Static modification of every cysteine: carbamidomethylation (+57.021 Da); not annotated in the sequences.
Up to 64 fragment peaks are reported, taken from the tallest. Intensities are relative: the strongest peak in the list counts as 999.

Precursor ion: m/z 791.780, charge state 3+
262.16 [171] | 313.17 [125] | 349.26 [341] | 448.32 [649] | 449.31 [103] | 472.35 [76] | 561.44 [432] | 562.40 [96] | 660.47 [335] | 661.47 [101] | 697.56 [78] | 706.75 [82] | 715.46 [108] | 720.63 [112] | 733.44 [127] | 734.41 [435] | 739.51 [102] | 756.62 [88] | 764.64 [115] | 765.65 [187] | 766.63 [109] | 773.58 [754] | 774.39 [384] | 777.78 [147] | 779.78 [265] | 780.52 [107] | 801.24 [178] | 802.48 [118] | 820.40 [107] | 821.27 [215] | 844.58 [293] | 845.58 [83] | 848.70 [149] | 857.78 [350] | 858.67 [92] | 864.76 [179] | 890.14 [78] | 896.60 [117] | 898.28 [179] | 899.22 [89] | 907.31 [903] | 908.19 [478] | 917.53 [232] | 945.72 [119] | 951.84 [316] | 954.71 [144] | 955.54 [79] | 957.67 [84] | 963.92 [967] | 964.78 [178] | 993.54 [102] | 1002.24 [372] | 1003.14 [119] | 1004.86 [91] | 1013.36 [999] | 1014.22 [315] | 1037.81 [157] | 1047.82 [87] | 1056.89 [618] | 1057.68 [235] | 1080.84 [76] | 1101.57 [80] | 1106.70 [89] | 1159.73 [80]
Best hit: SVLATSSSSPLALSDIALVLVSSR
Chance of being right: 0.99
Formula: C103H181N27O36
Calculated monoisotopic mass: 2372.3163 Da
Explained intensity: 74%
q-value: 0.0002
Protein: Nucleotide-diphospho-sugar transferase domain-containing protein (CHLRE_07g347750v5, A0A2K3DL22)
Neutral mass: 2372.318 Da
Assignments: 262.16 -> y2 | 349.26 -> y3 | 448.32 -> y4 | 449.31 -> y4 isotope | 472.35 -> b5 | 561.44 -> y5 | 562.40 -> y5 isotope | 660.47 -> y6 | 661.47 -> y6 isotope | 715.46 -> b8-H2O | 733.44 -> b8 | 756.62 -> b16-H2O++ or y7-NH3 | 765.65 -> b16++ | 773.58 -> y7 | 774.39 -> y7 isotope | 777.78 -> y15++ | 801.24 -> b17++ | 820.40 -> b9 | 821.27 -> y16++ | 844.58 -> y8 | 845.58 -> y8 isotope | 848.70 -> b18-H2O++ | 857.78 -> b18++ | 864.76 -> y17++ | 898.28 -> b19-H2O++ | 907.31 -> b19++ | 917.53 -> b10 | 951.84 -> y19++ | 954.71 -> b20-H2O++ | 957.67 -> y9 | 963.92 -> b20++ | 1002.24 -> y20++ | 1013.36 -> b21++ | 1037.81 -> y21++ | 1047.82 -> b22-H2O++ | 1056.89 -> b22++ | 1101.57 -> b12 | 1159.73 -> y11

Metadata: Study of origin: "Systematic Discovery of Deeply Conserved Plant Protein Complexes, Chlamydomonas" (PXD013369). Taxon: Chlamydomonas reinhardtii. Proteins were digested with trypsin. Fragment masses are of low resolution, good to about 0.5 m/z.